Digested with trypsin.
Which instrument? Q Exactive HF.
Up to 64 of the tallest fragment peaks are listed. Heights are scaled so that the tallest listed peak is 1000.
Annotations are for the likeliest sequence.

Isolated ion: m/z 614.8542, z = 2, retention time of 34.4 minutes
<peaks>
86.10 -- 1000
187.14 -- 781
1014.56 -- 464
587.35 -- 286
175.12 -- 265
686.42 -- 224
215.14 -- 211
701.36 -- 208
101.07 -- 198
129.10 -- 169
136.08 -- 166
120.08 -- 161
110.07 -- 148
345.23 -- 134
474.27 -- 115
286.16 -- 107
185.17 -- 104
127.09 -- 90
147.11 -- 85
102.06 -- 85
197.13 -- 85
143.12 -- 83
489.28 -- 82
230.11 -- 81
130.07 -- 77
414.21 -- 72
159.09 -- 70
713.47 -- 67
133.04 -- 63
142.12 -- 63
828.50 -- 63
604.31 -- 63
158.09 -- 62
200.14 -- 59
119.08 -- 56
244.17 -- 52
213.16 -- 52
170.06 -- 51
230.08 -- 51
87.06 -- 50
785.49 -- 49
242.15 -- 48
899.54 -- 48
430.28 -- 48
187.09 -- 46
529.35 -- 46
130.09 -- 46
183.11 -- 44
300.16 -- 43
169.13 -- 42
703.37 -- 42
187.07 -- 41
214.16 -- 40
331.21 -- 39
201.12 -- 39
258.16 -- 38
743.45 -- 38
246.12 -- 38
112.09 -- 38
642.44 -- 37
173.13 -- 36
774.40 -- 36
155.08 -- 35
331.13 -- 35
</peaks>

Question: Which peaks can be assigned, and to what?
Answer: [(175.12, "y1"), (331.21, "y3"), (430.28, "y4"), (529.35, "y5"), (642.44, "y6"), (713.47, "y7"), (828.50, "y8"), (1014.56, "y10"), (215.14, "b2"), (158.09, "y1-NH3"), (197.13, "b2-H2O"), (187.14, "a2"), (244.17, "a3"), (185.17, "internal-LV-CO"), (187.07, "internal-GE"), (213.16, "internal-LV"), (300.16, "internal-IGE"), (86.10, "imm(L/I)"), (102.06, "imm(E)"), (112.09, "imm(R-NH3)")]

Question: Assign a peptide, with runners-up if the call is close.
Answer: TIGEDALVVGVR 99%

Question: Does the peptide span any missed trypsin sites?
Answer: No missed sites.

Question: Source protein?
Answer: Hypoxia up-regulated protein 1 (A0A1V0QBC5, Locusta migratoria), residues 70 to 81.